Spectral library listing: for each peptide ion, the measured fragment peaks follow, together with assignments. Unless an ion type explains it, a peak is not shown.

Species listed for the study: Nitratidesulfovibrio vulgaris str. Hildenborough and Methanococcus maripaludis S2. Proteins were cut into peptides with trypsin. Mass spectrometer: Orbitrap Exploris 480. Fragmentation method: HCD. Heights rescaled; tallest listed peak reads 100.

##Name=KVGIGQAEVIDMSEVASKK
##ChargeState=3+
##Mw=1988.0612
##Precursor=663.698
x:102.055; I:11; id:imm. E
x:104.053; I:16; id:imm. M
x:129.102; I:100; id:y1-18
x:147.113; I:20; id:y1
x:229.119; I:12; id:internal EV
x:362.239; I:14; id:y3
x:392.223; I:12; id:b8^2
x:398.277; I:10; id:b4
x:433.279; I:16; id:y4
x:440.233; I:9; id:y8^2
x:441.758; I:8; id:b9^2
x:455.302; I:9; id:b5
x:497.749; I:15; id:y9^2
x:532.346; I:18; id:y5
x:554.289; I:18; id:y10^2
x:555.812; I:8; id:b11^2
x:583.359; I:14; id:b6
x:654.397; I:18; id:b7
x:661.389; I:19; id:y6
x:748.420; I:56; id:y7
x:766.413; I:11; id:b8-17
x:783.438; I:74; id:b8
x:796.403; I:9; id:y15^2
x:865.489; I:7; id:b9-17
x:879.463; I:38; id:y8
x:881.460; I:18; id:y17^2
x:882.507; I:84; id:b9
x:930.988; I:12; id:y18^2
x:994.489; I:98; id:y9
x:1107.570; I:46; id:y10
x:1110.620; I:26; id:b11
x:1206.648; I:11; id:y11
//
Estimated probability: 99%

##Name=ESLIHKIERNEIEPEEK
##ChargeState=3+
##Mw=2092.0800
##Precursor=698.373
x:102.056; I:7; id:a1
x:110.072; I:18; id:imm. H
x:129.103; I:31; id:y1-18
x:130.087; I:12; id:y1-17
x:147.113; I:22; id:y1
x:199.072; I:7; id:b2-18
x:217.082; I:7; id:b2
x:227.103; I:6; id:internal EP
x:258.146; I:20; id:y2-18
x:266.160; I:7; id:internal HK
x:276.156; I:27; id:y2
x:312.157; I:19; id:b3-18
x:330.167; I:14; id:b3
x:356.147; I:7; id:internal EPE
x:502.253; I:31; id:y4
x:562.300; I:4; id:b5-18
x:580.310; I:6; id:b5
x:588.651; I:7; id:y14^3
x:613.285; I:4; id:y5-18
x:626.345; I:9; id:y15^3
x:631.301; I:4; id:y5
x:636.812; I:5; id:y10^2
x:655.358; I:13; id:y16^3
x:675.368; I:6; id:b11^2
x:690.388; I:4; id:b6-18
x:692.368; I:100; id:prec-18^3
x:693.353; I:18; id:y11^2
x:708.404; I:5; id:b6
x:731.904; I:8; id:b12^2
x:744.385; I:5; id:y6
x:757.400; I:30; id:y12^2
x:787.426; I:16; id:b13-18^2
x:796.429; I:30; id:b13^2
x:817.419; I:6; id:y13-17^2
x:825.929; I:65; id:y13^2
x:844.945; I:6; id:b14^2
x:882.475; I:16; id:y14^2
x:900.482; I:15; id:b15-18^2
x:900.971; I:12; id:b15-17^2
x:909.482; I:28; id:b15^2
x:939.015; I:7; id:y15^2
x:964.989; I:8; id:b16-18^2
x:973.999; I:13; id:b16^2
x:982.527; I:4; id:y16^2
//
Estimated probability: 99%

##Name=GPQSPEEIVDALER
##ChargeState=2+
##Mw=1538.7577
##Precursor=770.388
x:101.071; I:25; id:imm. Q
x:102.054; I:3; id:imm. E
x:127.087; I:12; id:a2
x:155.082; I:10; id:b2
x:157.134; I:4; id:internal AL-28
x:175.120; I:11; id:y1
x:185.130; I:4; id:internal AL
x:226.120; I:7; id:internal PQ
x:227.103; I:5; id:internal PE
x:265.131; I:4; id:b3-18
x:283.142; I:9; id:b3
x:342.179; I:7; id:a4
x:352.163; I:10; id:b4-18
x:353.147; I:4; id:b4-17
x:356.147; I:4; id:internal PEE
x:370.174; I:20; id:b4
x:488.287; I:13; id:y4
x:585.806; I:10; id:y10^2
x:603.312; I:8; id:y5
x:629.324; I:3; id:y11^2
x:684.342; I:4; id:y12-18^2
x:702.382; I:13; id:y6
x:741.876; I:4; id:y13^2
x:761.389; I:9; id:prec-18^2
x:815.469; I:11; id:y7
x:944.511; I:12; id:y8
x:1073.549; I:9; id:y9
x:1170.606; I:100; id:y10
x:1257.639; I:41; id:y11
x:1368.673; I:5; id:y12-17
x:1385.704; I:8; id:y12
//
Estimated probability: 99%

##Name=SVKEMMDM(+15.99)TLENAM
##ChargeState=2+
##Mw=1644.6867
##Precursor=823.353
x:102.055; I:37; id:imm. E
x:104.053; I:100; id:imm. M
x:150.059; I:40; id:y1
x:159.113; I:38; id:a2
x:187.107; I:19; id:b2
x:221.095; I:36; id:y2
x:335.136; I:32; id:y3
x:444.249; I:36; id:b4
x:575.289; I:33; id:b5
x:706.324; I:25; id:b6
x:748.823; I:30; id:b13^2
x:821.351; I:23; id:b7
x:1069.433; I:40; id:b9
x:1182.515; I:22; id:b10
x:1311.550; I:22; id:b11
//
Estimated probability: 99%